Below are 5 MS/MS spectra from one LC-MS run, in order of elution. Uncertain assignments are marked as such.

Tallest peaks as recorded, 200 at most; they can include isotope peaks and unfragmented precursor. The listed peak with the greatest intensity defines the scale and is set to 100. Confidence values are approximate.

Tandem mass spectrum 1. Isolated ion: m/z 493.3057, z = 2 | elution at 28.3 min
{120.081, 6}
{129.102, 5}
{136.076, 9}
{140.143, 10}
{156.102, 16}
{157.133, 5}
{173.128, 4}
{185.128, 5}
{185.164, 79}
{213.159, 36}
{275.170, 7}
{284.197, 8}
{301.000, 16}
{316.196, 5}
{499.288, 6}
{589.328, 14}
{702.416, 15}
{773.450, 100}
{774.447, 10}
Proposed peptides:
1) VIAINK[Lactyl]AGK 0.75
Peaks accounted for: y1-H2O (129.102); internal-IA-CO (157.133); internal-IA (185.128); a2 (185.164); b2 (213.159); y3 (275.170); b3 (284.197); internal-AINK[Lactyl] (499.288); y5 (589.328); y6 (702.416); y7 (773.450); y7 M+1 (774.447)

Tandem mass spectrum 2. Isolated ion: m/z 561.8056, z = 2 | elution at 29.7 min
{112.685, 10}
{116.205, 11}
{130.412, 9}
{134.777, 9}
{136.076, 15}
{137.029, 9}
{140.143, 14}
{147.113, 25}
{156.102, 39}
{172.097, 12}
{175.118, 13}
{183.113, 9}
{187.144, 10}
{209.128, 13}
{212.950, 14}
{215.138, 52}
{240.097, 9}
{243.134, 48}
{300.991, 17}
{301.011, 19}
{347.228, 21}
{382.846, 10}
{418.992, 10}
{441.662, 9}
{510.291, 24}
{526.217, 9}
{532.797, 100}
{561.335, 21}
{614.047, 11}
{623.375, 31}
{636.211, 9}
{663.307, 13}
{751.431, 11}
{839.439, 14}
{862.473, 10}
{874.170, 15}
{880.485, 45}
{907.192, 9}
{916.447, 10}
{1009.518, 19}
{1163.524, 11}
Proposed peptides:
1) LEEQLYK[Lactyl]K 0.85
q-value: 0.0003
Peaks accounted for: Y immonium (136.076); y1 (147.113); a2 (215.138); b2 (243.134); y2 (347.228); y3 (510.291); y4 (623.375); y5 (751.431); y6-H2O (862.473); y7 (1009.518)

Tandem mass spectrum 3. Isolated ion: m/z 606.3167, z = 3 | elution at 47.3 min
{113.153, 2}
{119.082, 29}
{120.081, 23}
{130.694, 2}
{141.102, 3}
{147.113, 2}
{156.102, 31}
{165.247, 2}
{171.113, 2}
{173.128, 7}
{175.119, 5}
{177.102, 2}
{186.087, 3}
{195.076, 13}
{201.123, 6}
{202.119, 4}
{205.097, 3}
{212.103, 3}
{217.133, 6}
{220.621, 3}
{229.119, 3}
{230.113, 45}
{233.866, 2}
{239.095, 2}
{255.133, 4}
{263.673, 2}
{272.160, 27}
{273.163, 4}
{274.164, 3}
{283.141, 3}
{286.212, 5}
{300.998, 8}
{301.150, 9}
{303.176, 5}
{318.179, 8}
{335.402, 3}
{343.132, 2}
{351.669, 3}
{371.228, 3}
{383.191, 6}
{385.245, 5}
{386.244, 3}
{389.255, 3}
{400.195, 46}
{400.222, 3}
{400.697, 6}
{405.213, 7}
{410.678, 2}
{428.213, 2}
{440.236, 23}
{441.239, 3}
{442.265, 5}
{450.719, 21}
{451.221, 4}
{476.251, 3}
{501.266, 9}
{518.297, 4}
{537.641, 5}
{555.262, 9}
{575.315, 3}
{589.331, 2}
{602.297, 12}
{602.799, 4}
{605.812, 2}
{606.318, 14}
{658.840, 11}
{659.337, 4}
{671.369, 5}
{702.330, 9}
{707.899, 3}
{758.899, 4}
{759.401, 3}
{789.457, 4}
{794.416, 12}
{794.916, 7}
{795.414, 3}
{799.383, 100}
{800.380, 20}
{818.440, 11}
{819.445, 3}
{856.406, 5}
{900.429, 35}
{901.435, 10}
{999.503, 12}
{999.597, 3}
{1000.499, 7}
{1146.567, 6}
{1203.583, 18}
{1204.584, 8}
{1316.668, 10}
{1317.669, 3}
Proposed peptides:
1) TQAK[Lactyl]IGFVTPFDHQR 0.45
2) TQAK[Lactyl]LGFVTPFDHQR 0.45
Peaks accounted for for the leading candidate: F immonium (120.081); internal-IG (171.113); internal-VT-CO (173.128); y1 (175.119); internal-GF-CO (177.102); internal-VT (201.123); a2 (202.119); internal-GF (205.097); b2-H2O (212.103); y3^2 (220.621); b2 (230.113); internal-AK[Lactyl] (272.160); internal-AK[Lactyl] M+1 (273.163); b3-H2O (283.141); b3 (301.150); y2 (303.176); internal-IGF (318.179); y5^2 (351.669); internal-K[Lactyl]IG (371.228); internal-AK[Lactyl]I (385.245); internal-AK[Lactyl]I M+1 (386.244); y6^2 (400.195); y6^2 M+1 (400.697); internal-GFVT (405.213); y3 (440.236); y3 M+1 (441.239); internal-AK[Lactyl]IG (442.265); y7^2 (450.719); y7^2 M+1 (451.221); b4 (501.266); internal-K[Lactyl]IGF (518.297); y4 (555.262); y10^2 (602.297); y10^2 M+1 (602.799); p^3 (606.318); y11^2 (658.840); y11^2 M+1 (659.337); b6 (671.369); y5 (702.330); y12^2 (758.899); y12^2 M+1 (759.401); y13^2 (794.416); y13^2 M+1 (794.916); y13^2 M+2 (795.414); y6 (799.383); y6 M+1 (800.380); b7 (818.440); b7 M+1 (819.445); y7 (900.429); y7 M+1 (901.435); y8 (999.503); y8 M+1 (1000.499); y9 (1146.567); y10 (1203.583); y10 M+1 (1204.584); y11 (1316.668); y11 M+1 (1317.669)

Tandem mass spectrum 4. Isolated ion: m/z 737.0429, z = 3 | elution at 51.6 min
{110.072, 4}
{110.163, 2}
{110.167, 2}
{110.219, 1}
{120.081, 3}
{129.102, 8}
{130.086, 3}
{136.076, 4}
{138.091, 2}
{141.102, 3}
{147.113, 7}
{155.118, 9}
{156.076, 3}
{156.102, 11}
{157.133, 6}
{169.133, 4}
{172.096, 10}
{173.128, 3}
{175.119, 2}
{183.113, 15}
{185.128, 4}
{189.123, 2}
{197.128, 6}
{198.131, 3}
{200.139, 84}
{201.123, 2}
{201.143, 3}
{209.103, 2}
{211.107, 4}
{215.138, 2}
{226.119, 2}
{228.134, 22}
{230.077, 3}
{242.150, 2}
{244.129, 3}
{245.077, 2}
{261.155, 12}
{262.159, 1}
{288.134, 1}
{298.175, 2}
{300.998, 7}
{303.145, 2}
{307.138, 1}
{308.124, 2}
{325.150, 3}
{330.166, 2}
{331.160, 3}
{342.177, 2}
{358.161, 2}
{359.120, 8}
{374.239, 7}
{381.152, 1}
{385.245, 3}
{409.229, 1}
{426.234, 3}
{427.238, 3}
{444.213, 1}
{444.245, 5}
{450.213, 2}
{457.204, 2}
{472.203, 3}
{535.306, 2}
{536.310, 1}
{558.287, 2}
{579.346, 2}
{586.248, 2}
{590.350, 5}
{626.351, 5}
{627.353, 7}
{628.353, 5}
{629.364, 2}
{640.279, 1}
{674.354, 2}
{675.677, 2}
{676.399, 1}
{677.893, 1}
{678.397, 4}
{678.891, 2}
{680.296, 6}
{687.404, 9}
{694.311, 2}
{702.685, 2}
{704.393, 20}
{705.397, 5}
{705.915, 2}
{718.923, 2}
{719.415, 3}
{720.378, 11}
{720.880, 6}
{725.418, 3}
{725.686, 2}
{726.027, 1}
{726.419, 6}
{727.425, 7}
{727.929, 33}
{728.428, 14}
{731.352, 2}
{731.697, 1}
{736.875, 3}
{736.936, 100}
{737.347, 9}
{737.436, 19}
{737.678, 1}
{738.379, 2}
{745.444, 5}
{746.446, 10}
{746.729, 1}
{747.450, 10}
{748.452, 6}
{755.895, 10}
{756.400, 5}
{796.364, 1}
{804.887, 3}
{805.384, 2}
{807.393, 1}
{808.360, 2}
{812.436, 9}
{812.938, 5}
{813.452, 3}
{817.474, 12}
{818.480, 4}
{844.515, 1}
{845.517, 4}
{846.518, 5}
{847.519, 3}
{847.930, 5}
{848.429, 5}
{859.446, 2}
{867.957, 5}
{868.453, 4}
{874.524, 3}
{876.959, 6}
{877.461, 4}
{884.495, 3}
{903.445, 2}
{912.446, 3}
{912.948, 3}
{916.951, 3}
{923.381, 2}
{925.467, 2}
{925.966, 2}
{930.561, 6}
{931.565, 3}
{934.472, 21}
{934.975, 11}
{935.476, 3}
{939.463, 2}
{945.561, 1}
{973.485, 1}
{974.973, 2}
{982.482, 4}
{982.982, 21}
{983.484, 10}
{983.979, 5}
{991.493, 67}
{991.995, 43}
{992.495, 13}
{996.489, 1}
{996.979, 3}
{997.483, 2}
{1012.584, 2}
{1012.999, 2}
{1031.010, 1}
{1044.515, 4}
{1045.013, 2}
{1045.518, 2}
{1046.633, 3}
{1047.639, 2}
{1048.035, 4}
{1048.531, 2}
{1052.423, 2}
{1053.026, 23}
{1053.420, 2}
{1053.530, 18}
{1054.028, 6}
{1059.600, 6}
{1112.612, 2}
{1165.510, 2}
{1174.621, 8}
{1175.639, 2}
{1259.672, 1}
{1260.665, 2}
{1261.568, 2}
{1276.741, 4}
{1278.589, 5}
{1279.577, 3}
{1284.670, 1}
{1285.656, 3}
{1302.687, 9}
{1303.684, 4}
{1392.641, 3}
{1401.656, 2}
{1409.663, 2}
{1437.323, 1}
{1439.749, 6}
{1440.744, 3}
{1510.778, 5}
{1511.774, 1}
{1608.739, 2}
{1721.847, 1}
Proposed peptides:
1) NLNDEIAHQDELIN[Deamidated]K[hydroxyisobutyryl]LNK with an M+1 precursor 0.35
Peaks accounted for: H immonium (110.072); y1-H2O (129.102); y1-NH3 (130.086); y1 (147.113); a2 (200.139); a2 M+1 (201.143); b2-NH3 (211.107); b2 (228.134); y2-NH3 (244.129); y2 (261.155); y2 M+1 (262.159); b3-NH3 (325.150); b3 (342.177); internal-DEI (358.161); internal-NDE (359.120); y3 (374.239); internal-HQD (381.152); b4 (457.204); internal-LNDE (472.203); b5 (586.248); b11^2 (640.279); y15-NH3^2 (925.467); y15-NH3^2 M+1 (925.966); y16-NH3^2 (982.482); y16-NH3^2 M+1 (982.982); y16-NH3^2 M+2 (983.484); y16-NH3^2 M+3 (983.979); y10-NH3 (1284.670); b12 (1392.641)

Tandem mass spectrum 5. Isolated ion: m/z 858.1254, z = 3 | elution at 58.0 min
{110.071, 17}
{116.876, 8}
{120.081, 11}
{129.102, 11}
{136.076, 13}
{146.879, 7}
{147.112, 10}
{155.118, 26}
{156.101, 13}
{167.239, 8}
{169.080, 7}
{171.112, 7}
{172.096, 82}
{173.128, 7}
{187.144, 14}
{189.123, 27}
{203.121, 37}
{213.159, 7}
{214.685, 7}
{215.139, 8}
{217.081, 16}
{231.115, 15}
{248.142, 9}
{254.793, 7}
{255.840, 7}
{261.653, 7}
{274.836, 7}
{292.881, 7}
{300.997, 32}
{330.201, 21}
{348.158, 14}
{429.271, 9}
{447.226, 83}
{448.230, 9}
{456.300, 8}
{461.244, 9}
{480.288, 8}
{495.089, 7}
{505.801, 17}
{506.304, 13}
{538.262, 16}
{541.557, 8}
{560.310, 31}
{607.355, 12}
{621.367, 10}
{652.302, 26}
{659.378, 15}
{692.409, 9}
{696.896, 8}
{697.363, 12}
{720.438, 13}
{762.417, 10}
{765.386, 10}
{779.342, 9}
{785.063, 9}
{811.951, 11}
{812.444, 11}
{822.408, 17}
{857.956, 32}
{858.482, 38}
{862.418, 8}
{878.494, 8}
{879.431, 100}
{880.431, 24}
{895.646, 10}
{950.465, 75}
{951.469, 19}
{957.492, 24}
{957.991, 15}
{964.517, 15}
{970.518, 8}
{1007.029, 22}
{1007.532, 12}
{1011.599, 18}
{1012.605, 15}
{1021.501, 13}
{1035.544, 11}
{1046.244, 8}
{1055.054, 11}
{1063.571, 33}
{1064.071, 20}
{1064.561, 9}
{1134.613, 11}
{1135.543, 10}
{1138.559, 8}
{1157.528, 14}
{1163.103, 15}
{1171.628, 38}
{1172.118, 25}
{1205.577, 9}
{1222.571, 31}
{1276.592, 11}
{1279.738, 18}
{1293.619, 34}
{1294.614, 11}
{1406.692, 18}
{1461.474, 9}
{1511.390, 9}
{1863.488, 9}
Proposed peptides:
1) VM[Oxidation]K[Lactyl]LVGVTHLLASNAAGGLNNNYK 0.90
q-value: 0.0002
Peaks accounted for: H immonium (110.071); y1-H2O (129.102); Y immonium (136.076); y1 (147.112); internal-GL (171.112); internal-LV (213.159); internal-M[Oxidation]K[Lactyl] (348.158); b3 (447.226); b3 M+1 (448.230); internal-M[Oxidation]K[Lactyl]L (461.244); y4 (538.262); b4 (560.310); y5 (652.302); b5 (659.378); y6 (765.386); b15^2 (811.951); y7 (822.408); y8 (879.431); y8 M+1 (880.431); y9 (950.465); y9 M+1 (951.469); y19^2 (957.492); y19^2 M+1 (957.991); y20^2 (1007.029); y20^2 M+1 (1007.532); y10 (1021.501); y21-NH3^2 (1055.054); y21^2 (1063.571); y21^2 M+1 (1064.071); y11 (1135.543); y12 (1222.571); y13-NH3 (1276.592); b11 (1279.738); y13 (1293.619); y13 M+1 (1294.614); y14 (1406.692)

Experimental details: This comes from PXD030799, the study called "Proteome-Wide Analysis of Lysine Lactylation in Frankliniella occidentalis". This one is from Frankliniella sp. BIOUG14947-G11. Survey of lysine lactylation across the proteome of the western flower thrips, a vector of plant viruses. Whole thrips proteins were digested and lactylated peptides were enriched with an anti-lactyllysine antibody; there are no experimental groups. Experimental condition: material: whole insect; extract: anti-lactyllysine immunoaffinity enrichment. The peptides come from proteins digested with trypsin. Data were collected with HCD fragmentation on Q Exactive HF.